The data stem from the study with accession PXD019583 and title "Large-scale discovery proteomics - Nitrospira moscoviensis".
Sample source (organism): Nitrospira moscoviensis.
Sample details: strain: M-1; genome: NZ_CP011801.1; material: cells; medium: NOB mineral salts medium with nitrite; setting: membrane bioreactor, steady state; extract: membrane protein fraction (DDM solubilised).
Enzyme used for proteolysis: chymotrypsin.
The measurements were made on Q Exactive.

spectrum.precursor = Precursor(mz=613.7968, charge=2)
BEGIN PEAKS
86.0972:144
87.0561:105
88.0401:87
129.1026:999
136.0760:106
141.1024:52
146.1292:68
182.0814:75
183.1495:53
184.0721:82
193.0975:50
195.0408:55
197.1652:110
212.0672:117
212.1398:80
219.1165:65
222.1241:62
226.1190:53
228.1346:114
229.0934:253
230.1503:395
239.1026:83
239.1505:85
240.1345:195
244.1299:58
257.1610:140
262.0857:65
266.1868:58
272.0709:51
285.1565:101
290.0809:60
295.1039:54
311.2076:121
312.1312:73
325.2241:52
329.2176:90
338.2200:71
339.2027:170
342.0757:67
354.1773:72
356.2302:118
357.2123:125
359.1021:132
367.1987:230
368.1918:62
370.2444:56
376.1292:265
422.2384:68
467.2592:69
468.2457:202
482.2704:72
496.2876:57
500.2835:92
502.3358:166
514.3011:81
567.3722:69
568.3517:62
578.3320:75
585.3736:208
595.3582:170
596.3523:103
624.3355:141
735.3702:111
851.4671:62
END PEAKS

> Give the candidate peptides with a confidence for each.
1. NNM[+15.9949]VQGVTKGY - secure, 99%

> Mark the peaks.
87.0561 (a1+), 136.0760 (imm(Y)), 182.0814 (y1+), 212.0672 (b2-NH3+), 229.0934 (b2+), 239.1026 (y2+), 285.1565 (internal VQG), 311.2076 (internal VTK-H2O), 312.1312 (b3-CH4SO+), 329.2176 (internal VTK), 359.1021 (b3-NH3+), 367.1987 (y3+), 368.1918 (y7-NH3++), 376.1292 (b3+), 468.2457 (y4+), 624.3355 (y6+), 735.3702 (y7-NH3+), 851.4671 (y8+)